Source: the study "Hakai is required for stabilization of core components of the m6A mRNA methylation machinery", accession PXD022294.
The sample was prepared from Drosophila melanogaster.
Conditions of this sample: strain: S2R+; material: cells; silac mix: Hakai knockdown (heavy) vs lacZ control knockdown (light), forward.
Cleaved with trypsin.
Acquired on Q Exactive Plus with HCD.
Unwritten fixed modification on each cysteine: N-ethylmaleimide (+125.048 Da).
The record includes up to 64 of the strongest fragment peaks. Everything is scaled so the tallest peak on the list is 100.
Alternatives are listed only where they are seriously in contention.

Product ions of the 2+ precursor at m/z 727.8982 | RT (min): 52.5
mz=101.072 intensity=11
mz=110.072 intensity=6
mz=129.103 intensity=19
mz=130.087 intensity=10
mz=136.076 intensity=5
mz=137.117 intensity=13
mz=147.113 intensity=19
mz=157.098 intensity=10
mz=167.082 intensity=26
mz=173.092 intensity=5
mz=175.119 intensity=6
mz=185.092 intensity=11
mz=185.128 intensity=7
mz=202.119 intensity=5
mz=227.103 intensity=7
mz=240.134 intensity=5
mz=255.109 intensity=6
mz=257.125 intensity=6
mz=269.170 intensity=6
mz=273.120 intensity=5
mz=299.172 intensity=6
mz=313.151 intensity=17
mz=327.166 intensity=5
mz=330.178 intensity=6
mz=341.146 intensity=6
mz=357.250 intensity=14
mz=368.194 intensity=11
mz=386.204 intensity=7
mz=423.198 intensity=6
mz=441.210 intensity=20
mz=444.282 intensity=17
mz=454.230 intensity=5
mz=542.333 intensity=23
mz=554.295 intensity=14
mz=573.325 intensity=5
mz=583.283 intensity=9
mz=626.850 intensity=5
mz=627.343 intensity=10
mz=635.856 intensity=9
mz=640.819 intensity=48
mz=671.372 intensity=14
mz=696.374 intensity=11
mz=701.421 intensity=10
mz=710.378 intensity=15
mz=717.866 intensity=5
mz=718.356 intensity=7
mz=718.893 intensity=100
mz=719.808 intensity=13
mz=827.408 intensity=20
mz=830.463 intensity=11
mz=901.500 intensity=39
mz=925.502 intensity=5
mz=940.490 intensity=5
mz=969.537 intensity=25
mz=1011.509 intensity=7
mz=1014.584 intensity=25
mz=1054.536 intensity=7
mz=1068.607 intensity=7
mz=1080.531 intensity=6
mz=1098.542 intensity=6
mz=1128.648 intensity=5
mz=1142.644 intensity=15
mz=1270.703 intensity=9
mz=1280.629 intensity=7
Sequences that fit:
1) (ac)-AAQQLAEKESPIK: 0.80
Fragment ions: 147.113 is y1 | 357.250 is y3 | 444.282 is y4 | 573.325 is y5 | 701.421 is y6 | 830.463 is y7 | 901.500 is y8 | 1014.584 is y9 | 1142.644 is y10 | 1270.703 is y11 | 635.856 is y11++ | 671.372 is y12++ | 185.092 is b2 | 313.151 is b3 | 441.210 is b4 | 554.295 is b5 | 1011.509 is b9 | 1098.542 is b10 | 129.103 is y1-H2O | 130.087 is y1-NH3 | 626.850 is y11-H2O++ | 627.343 is y11-NH3++ | 167.082 is b2-H2O | 423.198 is b4-H2O | 1080.531 is b10-H2O | 157.098 is a2 | 718.893 is precursor-H2O++ | 185.128 is internal-LA | 257.125 is internal-QQ | 101.072 is Q immonium